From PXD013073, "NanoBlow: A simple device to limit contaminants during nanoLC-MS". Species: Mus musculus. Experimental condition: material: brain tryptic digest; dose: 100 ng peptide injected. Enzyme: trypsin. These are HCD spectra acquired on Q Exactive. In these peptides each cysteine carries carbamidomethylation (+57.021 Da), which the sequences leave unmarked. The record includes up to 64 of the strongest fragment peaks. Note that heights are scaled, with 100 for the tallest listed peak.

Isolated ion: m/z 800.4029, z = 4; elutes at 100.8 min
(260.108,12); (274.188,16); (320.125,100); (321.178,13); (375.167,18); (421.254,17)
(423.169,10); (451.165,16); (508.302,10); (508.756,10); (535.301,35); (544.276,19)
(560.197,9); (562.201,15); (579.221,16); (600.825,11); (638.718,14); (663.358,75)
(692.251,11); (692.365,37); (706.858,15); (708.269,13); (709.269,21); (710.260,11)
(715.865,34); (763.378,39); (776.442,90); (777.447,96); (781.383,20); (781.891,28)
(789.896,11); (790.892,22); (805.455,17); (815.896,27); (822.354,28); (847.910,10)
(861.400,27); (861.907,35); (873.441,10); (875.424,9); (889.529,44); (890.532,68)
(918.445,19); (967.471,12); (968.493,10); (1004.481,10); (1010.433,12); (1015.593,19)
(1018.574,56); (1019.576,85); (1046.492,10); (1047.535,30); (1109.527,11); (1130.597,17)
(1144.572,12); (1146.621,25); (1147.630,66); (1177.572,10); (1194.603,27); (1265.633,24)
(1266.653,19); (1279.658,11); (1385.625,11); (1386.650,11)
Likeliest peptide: LLGIHCHNAALTEMCLVAFGNLAELESSK - 90%
Formula: C138H224N38O43S3
Precursor error: +4.8 ppm
Intensity explained: 21%
Bond coverage: 11 of 28
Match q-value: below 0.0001
Observed mass: 3197.582 Da
Annotated peaks:
m/z 763.378: y(7)
m/z 861.907: b(15)(2+) iso1
m/z 715.865: b(13)(2+)
m/z 1047.535: y(10)
m/z 781.891: b(14)(2+) iso1
m/z 861.400: b(15)(2+)
m/z 1194.603: y(11)
m/z 1265.633: y(12)
m/z 781.383: b(14)(2+)
m/z 544.276: b(10)(2+)
m/z 706.858: b(13)-H2O(2+)
m/z 321.178: y(3)
m/z 967.471: b(17)(2+)
m/z 600.825: b(11)(2+)
m/z 508.756: b(9)(2+)
m/z 1177.572: y(11)-NH3
Apparently also in the isolation window: FGDMQEIIQNFVR, charge 2, m/z 798.90; its peaks: y(2) 274.188, b(3) 320.125, y(3) 421.254, b(4) 451.165, y(4) 535.301, b(5) 579.221, y(5) 663.358, b(6) 708.269, y(6) 776.442, y(7) 889.529, y(8) 1018.574, y(9) 1146.621